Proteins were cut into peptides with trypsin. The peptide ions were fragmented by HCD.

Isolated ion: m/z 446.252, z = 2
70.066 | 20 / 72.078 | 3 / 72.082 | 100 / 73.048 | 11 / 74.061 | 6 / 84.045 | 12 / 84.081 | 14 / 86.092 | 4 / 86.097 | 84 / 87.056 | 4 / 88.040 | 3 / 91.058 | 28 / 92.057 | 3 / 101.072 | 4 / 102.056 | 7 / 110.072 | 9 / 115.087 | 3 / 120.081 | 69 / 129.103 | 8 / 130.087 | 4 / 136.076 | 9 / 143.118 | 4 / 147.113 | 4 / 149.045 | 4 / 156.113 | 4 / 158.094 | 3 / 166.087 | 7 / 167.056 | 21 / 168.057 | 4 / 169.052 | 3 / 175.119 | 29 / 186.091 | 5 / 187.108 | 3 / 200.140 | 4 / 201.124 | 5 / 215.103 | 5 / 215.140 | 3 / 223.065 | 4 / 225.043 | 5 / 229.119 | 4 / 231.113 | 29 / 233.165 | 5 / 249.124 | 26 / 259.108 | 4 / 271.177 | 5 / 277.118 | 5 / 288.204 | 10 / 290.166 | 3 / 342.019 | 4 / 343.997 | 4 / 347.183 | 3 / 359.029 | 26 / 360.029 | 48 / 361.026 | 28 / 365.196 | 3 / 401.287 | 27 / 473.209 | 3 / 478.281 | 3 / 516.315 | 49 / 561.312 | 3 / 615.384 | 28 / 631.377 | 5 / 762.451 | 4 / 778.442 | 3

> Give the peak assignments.
72.082 immonium V | 84.045 immonium E-H2O | 86.097 immonium L/I | 88.040 immonium D | 102.056 a1+ | 120.081 immonium F | 158.094 y1-NH3+ | 175.119 y1+ | 187.108 int. VD-CO | 201.124 int. DL-CO | 215.103 int. VD | 229.119 int. DL | 249.124 a2+ | 259.108 b2-H2O+ | 271.177 y2-NH3+ | 277.118 b2+ | 288.204 y2+ | 401.287 y3+ | 516.315 y4+ | 615.384 y5+ | 762.451 y6+

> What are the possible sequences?
EFVDLLR 0.99

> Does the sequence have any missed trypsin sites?
Count: 0.

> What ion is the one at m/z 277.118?
Assignment for m/z 277.118: b2+, i.e. the first 2 residues (EF), charge 1+.

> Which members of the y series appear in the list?
y1, y2, y3, y4, y5 and y6.